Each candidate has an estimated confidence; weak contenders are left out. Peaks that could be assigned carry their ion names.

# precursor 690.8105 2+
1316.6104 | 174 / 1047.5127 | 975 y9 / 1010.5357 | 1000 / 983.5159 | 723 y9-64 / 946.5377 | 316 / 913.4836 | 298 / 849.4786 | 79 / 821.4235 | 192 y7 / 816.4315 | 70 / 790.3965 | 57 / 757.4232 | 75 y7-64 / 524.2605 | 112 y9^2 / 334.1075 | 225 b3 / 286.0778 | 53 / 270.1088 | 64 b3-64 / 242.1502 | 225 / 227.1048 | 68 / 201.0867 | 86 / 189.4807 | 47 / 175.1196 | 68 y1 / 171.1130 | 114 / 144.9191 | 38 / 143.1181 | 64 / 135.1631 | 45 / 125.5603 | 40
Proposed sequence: ADM[Oxidation]PESGIEM[Oxidation]IR
P(correct): 90%
Competing matches: n/a
PTMs: oxidation on M3 and oxidation on M10; Molecular formula: C55H93N15O22S2; Calculated mass: 1379.6061 Da; Precursor mass error: +0.2 ppm; Explained intensity: 47%; Bonds covered: 3 of 11; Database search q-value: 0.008; Measured neutral mass: 1379.606 Da

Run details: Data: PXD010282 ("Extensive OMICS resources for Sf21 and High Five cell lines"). Species in the dataset: Spodoptera frugiperda and Trichoplusia ni. The sample: strain: High Five; material: cells; extract: tryptic peptides, high pH reversed-phase prefractionated; method: MaxQuant Andromeda peak list, HCD FTMS. The enzyme used for digestion was trypsin. Processing: isotope clusters collapsed and converted to charge 1; other peaks left as measured.